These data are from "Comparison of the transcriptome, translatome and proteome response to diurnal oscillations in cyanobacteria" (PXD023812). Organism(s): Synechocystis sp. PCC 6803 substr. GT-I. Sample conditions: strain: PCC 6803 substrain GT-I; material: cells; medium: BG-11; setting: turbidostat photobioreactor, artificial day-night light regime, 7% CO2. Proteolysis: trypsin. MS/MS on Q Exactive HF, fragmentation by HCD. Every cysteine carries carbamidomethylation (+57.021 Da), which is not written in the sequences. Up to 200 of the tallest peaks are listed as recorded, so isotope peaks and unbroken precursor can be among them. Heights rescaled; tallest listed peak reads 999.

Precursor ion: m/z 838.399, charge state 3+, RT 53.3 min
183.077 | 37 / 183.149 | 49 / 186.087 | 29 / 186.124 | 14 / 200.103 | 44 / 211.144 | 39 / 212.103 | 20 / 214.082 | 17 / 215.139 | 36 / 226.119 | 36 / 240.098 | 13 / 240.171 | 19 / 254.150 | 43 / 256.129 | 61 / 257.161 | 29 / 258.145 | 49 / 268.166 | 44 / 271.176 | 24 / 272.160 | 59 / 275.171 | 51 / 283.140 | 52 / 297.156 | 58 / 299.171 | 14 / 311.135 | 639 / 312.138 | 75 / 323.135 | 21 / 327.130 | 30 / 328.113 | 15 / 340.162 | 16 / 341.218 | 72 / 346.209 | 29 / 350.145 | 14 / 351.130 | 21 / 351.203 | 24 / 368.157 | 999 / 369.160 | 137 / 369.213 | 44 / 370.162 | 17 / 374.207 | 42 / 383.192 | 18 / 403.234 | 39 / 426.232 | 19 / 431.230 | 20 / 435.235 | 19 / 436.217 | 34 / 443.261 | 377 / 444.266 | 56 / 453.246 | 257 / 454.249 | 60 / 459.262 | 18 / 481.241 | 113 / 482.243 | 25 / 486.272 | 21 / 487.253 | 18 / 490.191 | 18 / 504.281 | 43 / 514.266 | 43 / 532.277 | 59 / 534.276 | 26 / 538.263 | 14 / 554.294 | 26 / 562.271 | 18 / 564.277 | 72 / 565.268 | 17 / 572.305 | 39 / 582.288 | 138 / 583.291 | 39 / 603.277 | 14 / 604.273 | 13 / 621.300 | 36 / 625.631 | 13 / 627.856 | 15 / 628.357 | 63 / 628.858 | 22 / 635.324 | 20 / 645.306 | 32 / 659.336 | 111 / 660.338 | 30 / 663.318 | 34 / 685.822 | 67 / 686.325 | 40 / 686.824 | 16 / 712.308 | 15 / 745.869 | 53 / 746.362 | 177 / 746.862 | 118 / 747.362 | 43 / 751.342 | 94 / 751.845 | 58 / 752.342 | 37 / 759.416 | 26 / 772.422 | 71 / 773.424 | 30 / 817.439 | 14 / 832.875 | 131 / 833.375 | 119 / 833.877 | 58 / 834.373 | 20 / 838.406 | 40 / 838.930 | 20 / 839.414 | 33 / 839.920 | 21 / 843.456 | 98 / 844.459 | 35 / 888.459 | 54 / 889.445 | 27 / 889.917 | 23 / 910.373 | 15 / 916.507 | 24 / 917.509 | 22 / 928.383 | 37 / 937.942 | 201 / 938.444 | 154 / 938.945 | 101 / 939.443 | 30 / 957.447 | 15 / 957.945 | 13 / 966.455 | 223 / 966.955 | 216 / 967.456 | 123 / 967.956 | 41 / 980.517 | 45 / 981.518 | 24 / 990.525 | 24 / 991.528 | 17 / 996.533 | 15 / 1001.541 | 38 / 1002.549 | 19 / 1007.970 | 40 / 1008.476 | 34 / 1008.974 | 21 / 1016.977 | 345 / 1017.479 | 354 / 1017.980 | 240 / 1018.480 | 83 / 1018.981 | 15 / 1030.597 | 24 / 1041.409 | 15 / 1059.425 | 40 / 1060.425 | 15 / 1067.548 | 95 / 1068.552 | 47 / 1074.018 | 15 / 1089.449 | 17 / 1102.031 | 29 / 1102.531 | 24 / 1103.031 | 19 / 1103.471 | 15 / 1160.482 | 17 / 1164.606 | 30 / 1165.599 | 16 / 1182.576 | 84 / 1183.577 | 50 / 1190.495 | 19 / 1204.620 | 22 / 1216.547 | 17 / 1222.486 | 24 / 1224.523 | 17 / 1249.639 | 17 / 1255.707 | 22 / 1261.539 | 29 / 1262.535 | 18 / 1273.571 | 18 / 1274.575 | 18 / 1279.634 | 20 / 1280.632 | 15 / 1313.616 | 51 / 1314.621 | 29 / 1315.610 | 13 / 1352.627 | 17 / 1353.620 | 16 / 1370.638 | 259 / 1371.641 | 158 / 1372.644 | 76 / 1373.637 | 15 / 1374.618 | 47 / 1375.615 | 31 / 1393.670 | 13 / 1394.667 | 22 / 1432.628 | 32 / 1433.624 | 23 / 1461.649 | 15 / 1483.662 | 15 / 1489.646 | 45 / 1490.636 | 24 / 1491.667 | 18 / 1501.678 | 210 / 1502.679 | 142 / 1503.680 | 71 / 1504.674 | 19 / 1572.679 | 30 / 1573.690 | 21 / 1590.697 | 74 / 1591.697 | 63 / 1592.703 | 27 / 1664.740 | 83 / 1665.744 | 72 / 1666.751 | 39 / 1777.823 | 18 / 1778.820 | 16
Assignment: [Gln->pyro-Glu]-QAQGITGPLYMGMDSHALSEPAQK
Reliability: confident
Modified residues: cyclisation to pyroglutamate on the N-terminus
Formula: C108H169N29O36S2
Theoretical neutral mass: 2512.1726 Da
Matched intensity: 77%
Bond coverage: 21 of 23
From protein: Phosphoglucomutase (pgm, P74643)
Location: 91-114
Organism: Synechocystis sp.
Ion assignments: 275.171: y2 | 346.209: y3 | 443.261: y4 | 572.305: y5 | 659.336: y6 | 772.422: y7 | 843.456: y8 | 980.517: y9 | 1067.548: y10 | 534.276: y10++ | 1182.576: y11 | 1313.616: y12 | 1370.638: y13 | 685.822: y13++ | 1501.678: y14 | 751.342: y14++ | 1664.740: y15 | 832.875: y15++ | 1777.823: y16 | 937.942: y17++ | 966.455: y18++ | 1016.977: y19++ | 1102.031: y21++ | 183.077: b2 | 311.135: b3 | 368.157: b4 | 481.241: b5 | 582.288: b6 | 257.161: y2-H2O | 258.145: y2-NH3 | 426.232: y4-NH3 | 554.294: y5-H2O | 1352.627: y13-H2O | 1483.662: y14-H2O | 957.447: y18-H2O++ | 1007.970: y19-H2O++ | 350.145: b4-H2O | 351.130: b4-NH3 | 564.277: b6-H2O | 621.300: b7-H2O | 283.140: a3 | 340.162: a4 | 453.246: a5 | 183.149: internal PL-CO | 186.087: internal QG | 200.103: internal AQ | 211.144: internal PL | 215.139: internal IT | 254.150: internal GIT-H2O | 256.129: internal TGP | 268.166: internal GPL | 272.160: internal GIT | 297.156: internal PAQ | 299.171: internal QGI | 369.213: internal ITGP | 374.207: internal PLY | 431.230: internal GPLY | 562.271: internal PLYMG | 312.138: b3 M+1 | 369.160: b4 M+1 | 370.162: b4 M+2 | 444.266: y4 M+1 | 454.249: a5 M+1 | 482.243: b5 M+1 | 583.291: b6 M+1 | 660.338: y6 M+1 | 686.325: y13++ M+1 | 686.824: y13++ M+2 | 751.845: y14++ M+1 | 752.342: y14++ M+2 | 773.424: y7 M+1 | 833.375: y15++ M+1 | 833.877: y15++ M+2 | 834.373: y15++ M+3 | 844.459: y8 M+1 | 938.444: y17++ M+1 | 938.945: y17++ M+2 | 939.443: y17++ M+3 | 957.945: y18-H2O++ M+1 | 966.955: y18++ M+1 | 967.456: y18++ M+2 | 967.956: y18++ M+3 | 981.518: y9 M+1 | 1008.476: y19-H2O++ M+1 | 1008.974: y19-H2O++ M+2 | 1017.479: y19++ M+1 | 1017.980: y19++ M+2 | 1018.480: y19++ M+3 | 1068.552: y10 M+1 | 1102.531: y21++ M+1 | 1103.031: y21++ M+2 | 1183.577: y11 M+1 | 1314.621: y12 M+1 | 1353.620: y13-H2O M+1 | 1371.641: y13 M+1 | 1372.644: y13 M+2 | 1373.637: y13 M+3 | 1502.679: y14 M+1 | 1503.680: y14 M+2 | 1504.674: y14 M+3 | 1665.744: y15 M+1 | 1666.751: y15 M+2 | 1778.820: y16 M+1